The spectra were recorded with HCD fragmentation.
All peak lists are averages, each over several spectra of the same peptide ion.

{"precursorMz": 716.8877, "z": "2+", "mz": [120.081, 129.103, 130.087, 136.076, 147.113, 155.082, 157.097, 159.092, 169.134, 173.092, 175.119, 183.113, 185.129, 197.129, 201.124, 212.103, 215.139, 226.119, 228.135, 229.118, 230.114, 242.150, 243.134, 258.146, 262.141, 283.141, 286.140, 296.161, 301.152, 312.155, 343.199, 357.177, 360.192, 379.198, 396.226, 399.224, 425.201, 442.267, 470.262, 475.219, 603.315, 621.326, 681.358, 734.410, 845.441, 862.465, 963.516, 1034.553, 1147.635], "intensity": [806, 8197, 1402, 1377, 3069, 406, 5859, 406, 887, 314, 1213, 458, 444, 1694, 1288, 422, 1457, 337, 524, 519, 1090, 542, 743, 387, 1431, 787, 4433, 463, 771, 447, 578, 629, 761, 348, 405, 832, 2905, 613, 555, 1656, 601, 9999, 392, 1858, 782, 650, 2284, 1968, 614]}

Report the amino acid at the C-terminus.
Lysine (K)

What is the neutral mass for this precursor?
1431.761 Da, obtained as 2 × (m/z − 1.00728).

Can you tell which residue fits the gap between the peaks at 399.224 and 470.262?
Between the peaks lies a gap of 71.038, matching alanine (A), for which the residue mass is 71.037.

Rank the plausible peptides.
GVELATQIPVYDK (confidence 0.99)

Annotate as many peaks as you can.
- 147.11: y1 +K
- 262.14: y2 +D
- 425.20: y3 +Y
- 621.33: y5 +PV
- 734.41: y6 +I
- 862.47: y7 +Q
- 963.52: y8 +T
- 1034.55: y9 +A
- 1147.64: y10 +L
- 157.10: b2 +GV
- 286.14: b3 +E
- 399.22: b4 +L
- 470.26: b5 +A
- 130.09: y1-NH3
- 603.32: y5-H2O
- 845.44: y7-NH3
- 681.36: b7-H2O
- 129.10: a2
- 258.15: a3
- 442.27: a5
- 155.08: internal-AT-H2O
- 169.13: internal-PV-CO
- 173.09: internal-AT
- 185.13: internal-LA
- 197.13: internal-PV
- 201.12: internal-VE-CO
- 212.10: internal-TQ-H2O
- 215.14: internal-EL-CO
- 229.12: internal-VE
- 230.11: internal-TQ
- 242.15: internal-QI
- 243.13: internal-EL
- 283.14: internal-ATQ-H2O
- 301.15: internal-ATQ
- 343.20: internal-TQI
- 360.19: internal-PVY
- 475.22: internal-PVYD
- 136.08: imm. Y

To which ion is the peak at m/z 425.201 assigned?
m/z 425.201 is assigned as y3, that is, the last 3 residues (YDK), charge 1+.

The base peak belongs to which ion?
It is y5 at m/z 621.326: the last 5 residues (PVYDK), charge 1+.

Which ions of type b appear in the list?
b2, b3, b4 and b5.